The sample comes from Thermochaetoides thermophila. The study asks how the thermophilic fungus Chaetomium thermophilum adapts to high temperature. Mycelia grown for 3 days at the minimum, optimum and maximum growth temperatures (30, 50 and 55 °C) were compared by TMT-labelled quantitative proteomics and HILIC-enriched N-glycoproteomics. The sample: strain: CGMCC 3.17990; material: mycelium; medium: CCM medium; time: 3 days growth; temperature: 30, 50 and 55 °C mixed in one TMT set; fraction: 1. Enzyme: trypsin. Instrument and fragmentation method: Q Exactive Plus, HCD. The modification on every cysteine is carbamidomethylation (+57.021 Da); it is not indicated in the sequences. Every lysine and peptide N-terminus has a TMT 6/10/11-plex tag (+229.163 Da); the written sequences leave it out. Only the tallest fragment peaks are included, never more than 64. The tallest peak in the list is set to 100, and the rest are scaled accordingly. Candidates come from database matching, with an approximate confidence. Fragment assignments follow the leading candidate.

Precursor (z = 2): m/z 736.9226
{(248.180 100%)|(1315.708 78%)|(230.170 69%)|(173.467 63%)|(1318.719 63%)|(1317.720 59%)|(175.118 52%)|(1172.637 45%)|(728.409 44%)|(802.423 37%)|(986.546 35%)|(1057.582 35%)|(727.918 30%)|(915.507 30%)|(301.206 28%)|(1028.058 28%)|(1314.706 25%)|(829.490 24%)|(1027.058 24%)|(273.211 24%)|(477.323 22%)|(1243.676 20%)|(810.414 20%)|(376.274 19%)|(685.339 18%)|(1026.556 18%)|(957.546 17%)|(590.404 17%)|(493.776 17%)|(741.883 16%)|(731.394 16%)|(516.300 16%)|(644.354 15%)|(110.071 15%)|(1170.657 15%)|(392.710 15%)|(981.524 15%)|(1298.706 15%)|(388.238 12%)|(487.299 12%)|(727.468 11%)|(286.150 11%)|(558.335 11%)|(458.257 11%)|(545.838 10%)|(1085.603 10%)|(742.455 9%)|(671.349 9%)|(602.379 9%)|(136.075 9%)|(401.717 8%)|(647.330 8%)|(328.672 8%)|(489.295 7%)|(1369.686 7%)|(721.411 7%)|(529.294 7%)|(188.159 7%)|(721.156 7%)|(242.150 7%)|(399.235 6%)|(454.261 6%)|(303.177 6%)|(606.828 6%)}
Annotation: 175.118: y1, 303.177: y2, 487.299: y4, 558.335: y5, 742.455: y7, 829.490: y8, 957.546: y9, 1085.603: y10, 1172.637: y11, 301.206: b1, 388.238: b2, 516.300: b3, 644.354: b4, 731.394: b5, 802.423: b6, 915.507: b7, 986.546: b8, 1057.582: b9, 1170.657: b10, 286.150: y2-NH3, 399.235: y3-NH3, 273.211: a1, 727.918: p-H2O²⁺, 728.409: p-NH3²⁺, 230.170: intact tag
Peptide matches:
#1 ASQQSALAALQR (confidence 0.99)
Modifications: only the fixed ones | Calculated monoisotopic mass: 1471.8310 Da | Bond coverage: 11 of 11 | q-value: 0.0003 | Residues whose order the peaks leave open: none